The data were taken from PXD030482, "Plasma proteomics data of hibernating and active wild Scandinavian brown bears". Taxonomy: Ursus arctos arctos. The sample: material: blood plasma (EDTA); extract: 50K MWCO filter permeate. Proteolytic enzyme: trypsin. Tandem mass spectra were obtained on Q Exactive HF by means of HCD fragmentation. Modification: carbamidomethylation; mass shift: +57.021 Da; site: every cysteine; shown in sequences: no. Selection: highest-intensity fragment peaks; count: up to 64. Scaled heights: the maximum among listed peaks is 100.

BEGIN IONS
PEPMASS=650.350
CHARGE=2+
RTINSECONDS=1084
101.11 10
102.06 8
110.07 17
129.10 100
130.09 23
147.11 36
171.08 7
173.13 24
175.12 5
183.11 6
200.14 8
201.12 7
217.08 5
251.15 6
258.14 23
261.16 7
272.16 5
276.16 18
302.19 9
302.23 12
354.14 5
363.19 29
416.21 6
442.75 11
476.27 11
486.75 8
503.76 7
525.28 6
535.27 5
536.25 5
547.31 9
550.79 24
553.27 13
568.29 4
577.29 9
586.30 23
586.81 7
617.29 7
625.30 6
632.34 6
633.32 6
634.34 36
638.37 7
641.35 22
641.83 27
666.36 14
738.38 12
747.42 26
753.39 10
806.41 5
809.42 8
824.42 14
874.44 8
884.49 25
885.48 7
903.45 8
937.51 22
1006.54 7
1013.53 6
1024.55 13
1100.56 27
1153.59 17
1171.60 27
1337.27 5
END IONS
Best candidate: KASEHLSALSEK - 0.99
Modified residues: none
Molecular formula: C55H94N16O20
Explained intensity: 85%
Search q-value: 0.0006
Neutral mass: 1298.685 Da
Residues the ladder does not order: none
Matched peaks: 129.10 = y1-H2O, 147.11 = y1, 634.34 = y6, 363.19 = y3, 641.83 = prec-NH3^2, 1171.60 = y11, 1100.56 = y10, 747.42 = y7, 884.49 = y8, 173.13 = internal-LS-CO, 550.79 = y10^2, 258.14 = y2-H2O, 130.09 = y1-NH3, 586.30 = y11^2, 937.51 = b9, 641.35 = prec-H2O^2, 276.16 = y2, 110.07 = imm(H), 1153.59 = b11, 824.42 = b8, 666.36 = b6, 1024.55 = b10, 553.27 = b5, 442.75 = y8^2, 476.27 = y4, 101.11 = a1, 753.39 = b7, 547.31 = y5, 577.29 = b11^2, 200.14 = b2, 102.06 = imm(E), 201.12 = internal-LS, 638.37 = a6, 503.76 = b10-H2O^2, 1006.54 = b10-H2O, 525.28 = a5, 251.15 = internal-HL, 1013.53 = y9, 416.21 = b4, 183.11 = b2-NH3, 806.41 = b8-H2O, 354.14 = internal-SEH, 272.16 = internal-LSA, 217.08 = internal-SE, 536.25 = b5-NH3, 568.29 = b11-H2O^2